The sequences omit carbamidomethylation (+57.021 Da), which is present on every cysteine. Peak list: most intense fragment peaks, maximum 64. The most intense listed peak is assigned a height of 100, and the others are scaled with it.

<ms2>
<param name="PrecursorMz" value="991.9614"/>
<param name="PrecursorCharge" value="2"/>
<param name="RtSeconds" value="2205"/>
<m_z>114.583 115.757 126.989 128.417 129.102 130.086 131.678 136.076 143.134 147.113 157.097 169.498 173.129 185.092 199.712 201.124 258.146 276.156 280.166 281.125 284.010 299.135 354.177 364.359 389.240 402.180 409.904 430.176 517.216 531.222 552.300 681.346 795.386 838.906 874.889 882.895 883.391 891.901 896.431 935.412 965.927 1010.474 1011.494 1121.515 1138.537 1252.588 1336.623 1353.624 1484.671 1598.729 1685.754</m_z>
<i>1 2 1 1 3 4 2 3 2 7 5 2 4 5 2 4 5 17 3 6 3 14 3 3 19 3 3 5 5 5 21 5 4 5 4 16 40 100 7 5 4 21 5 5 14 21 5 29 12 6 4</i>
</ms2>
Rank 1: ISPSNMTNQNTNEYLEK
Confidence: 99%
Also possible: -
Monoisotopic mass: 1981.9051 Da; Error: +1.6 ppm; Explained intensity: 89%; Cleavages seen: 16 of 16; Organism: Homo sapiens; Neutral mass: 1981.908 Da
Peak annotations:
- y1, 147.11
- y2, 276.16
- y3, 389.24
- y4, 552.30
- y5, 681.35
- y6, 795.39
- y7, 896.43
- y8, 1010.47
- y9, 1138.54
- y10, 1252.59
- y11, 1353.62
- y12, 1484.67
- y13, 1598.73
- y14, 1685.75
- y15 2+, 891.90
- y16 2+, 935.41
- b2, 201.12
- y1-H2O, 129.10
- y1-NH3, 130.09
- y2-H2O, 258.15
- y9-NH3, 1121.52
- y11-NH3, 1336.62
- y15-H2O 2+, 882.90
- y15-NH3 2+, 883.39
- b3-H2O, 280.17
- a2, 173.13
- SP-CO internal, 157.10
- SP internal, 185.09
- PSN-H2O internal, 281.13
- PSN internal, 299.14
- PSNM internal, 430.18
- PSNMT internal, 531.22
- immonium Y, 136.08

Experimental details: Species: Homo sapiens. Precursor fragmentation: HCD.